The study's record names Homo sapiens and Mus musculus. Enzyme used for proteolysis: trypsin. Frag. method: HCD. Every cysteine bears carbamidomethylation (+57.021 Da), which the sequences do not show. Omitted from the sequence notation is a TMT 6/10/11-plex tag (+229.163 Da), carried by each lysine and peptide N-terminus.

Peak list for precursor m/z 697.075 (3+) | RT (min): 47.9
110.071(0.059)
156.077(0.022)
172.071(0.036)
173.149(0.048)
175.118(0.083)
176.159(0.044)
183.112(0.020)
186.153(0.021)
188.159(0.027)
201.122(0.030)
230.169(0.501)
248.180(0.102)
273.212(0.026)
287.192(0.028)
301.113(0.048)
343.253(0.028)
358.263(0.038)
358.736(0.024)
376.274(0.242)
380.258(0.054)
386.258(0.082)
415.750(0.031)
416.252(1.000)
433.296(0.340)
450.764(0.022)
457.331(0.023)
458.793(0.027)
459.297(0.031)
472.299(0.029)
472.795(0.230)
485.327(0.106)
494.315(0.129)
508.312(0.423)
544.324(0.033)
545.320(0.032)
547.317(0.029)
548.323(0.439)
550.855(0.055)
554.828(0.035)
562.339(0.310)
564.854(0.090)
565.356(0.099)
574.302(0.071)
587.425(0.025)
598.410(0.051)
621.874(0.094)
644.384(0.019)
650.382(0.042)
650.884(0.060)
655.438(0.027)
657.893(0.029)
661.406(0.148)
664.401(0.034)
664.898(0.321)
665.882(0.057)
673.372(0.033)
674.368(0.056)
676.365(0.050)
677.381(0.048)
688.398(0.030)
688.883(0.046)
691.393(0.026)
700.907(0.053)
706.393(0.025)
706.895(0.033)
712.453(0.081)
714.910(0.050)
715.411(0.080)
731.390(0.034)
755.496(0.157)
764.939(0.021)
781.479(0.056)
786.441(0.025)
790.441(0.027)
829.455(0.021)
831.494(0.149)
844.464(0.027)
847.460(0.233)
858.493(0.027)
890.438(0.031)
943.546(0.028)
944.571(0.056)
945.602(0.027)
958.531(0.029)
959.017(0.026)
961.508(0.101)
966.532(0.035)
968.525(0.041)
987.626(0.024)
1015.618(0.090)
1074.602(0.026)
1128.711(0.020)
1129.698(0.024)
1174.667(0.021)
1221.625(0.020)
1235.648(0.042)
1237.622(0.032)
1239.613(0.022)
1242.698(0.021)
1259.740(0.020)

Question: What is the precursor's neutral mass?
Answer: Multiplying (m/z − 1.00728) by 3 gives a neutral mass of 2088.203 Da.

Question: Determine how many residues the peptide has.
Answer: It contains 13 residues.

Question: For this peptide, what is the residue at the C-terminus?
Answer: Lysine, written K.

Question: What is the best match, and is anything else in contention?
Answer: KEDIAINGEVEGK (confidence 99%)

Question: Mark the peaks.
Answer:
376.274 → y1+
433.296 → y2+
562.339 → y3+
661.406 → y4+
790.441 → y5+
847.460 → y6+
961.508 → y7+
1074.602 → y8+
587.425 → b1+
358.736 → b2++
831.494 → b3+
416.252 → b3++
944.571 → b4+
472.795 → b4++
1015.618 → b5+
508.312 → b5++
1128.711 → b6+
564.854 → b6++
621.874 → b7++
650.382 → b8++
714.910 → b9++
358.263 → y1-H2O+
544.324 → y3-H2O+
545.320 → y3-NH3+
644.384 → y4-NH3+
829.455 → y6-H2O+
706.393 → b9-NH3++
987.626 → a5+
691.393 → prec-NH3+++
172.071 → NG internal
301.113 → NGE internal
230.169 → whole tag
565.356 → b6++ 13C
650.884 → b8++ 13C
706.895 → b9-NH3++ 13C
715.411 → b9++ 13C